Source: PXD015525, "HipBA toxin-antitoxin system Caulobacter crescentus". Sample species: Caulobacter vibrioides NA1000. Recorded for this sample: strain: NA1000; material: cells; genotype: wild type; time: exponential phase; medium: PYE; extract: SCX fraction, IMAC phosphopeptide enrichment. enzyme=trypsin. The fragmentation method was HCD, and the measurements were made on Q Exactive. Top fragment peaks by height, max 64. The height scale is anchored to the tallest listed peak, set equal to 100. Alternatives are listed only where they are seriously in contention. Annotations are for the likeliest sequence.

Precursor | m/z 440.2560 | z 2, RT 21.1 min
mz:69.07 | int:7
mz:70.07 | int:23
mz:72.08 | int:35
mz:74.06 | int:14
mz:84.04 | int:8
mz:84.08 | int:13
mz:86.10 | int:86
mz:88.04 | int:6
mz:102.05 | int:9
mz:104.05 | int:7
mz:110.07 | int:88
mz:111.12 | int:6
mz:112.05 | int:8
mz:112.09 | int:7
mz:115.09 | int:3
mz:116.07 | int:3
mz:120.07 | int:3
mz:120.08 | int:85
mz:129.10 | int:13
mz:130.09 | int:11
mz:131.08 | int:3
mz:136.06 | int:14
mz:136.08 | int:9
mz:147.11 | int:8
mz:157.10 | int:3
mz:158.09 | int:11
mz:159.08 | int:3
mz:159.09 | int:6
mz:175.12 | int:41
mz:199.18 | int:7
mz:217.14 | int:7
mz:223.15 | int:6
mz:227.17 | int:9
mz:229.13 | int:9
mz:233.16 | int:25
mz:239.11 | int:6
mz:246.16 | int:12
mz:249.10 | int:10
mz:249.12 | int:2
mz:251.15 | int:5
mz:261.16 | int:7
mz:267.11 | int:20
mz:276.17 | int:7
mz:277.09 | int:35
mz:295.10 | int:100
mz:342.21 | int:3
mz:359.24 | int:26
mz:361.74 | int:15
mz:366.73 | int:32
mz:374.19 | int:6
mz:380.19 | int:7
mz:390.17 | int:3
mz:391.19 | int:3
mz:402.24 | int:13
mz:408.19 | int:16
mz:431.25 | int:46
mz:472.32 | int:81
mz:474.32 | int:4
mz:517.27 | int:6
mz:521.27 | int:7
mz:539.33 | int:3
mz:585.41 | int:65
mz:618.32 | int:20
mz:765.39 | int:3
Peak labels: 175.12 y(1) +R; 246.16 y(2) +A; 359.24 y(3) +L; 472.32 y(4) +L; 585.41 y(5) +I; 361.74 y(6)^2 +H; 295.10 b(2) +(+27.99)-EH; 408.19 b(3) +I; 521.27 b(4) +L; 158.09 y(1)-NH3; 229.13 y(2)-NH3; 342.21 y(3)-NH3; 277.09 b(2)-H2O; 390.17 b(3)-H2O; 267.11 a(2); 380.19 a(3); 431.25 parent-H2O^2; 199.18 int IL-CO; 223.15 int HI-CO; 227.17 int IL; 251.15 int HI; 84.04 E-H2O immonium; 86.10 L/I immonium; 102.05 E immonium; 110.07 H immonium; 112.09 R-NH3 immonium
Peptide: (+27.99)-EHILLAR
Chance of being right: 85%
Modifications: formylation on the N-terminus
Precursor mass error: +0.1 ppm
Species: Caulobacter vibrioides
Neutral mass: 878.497 Da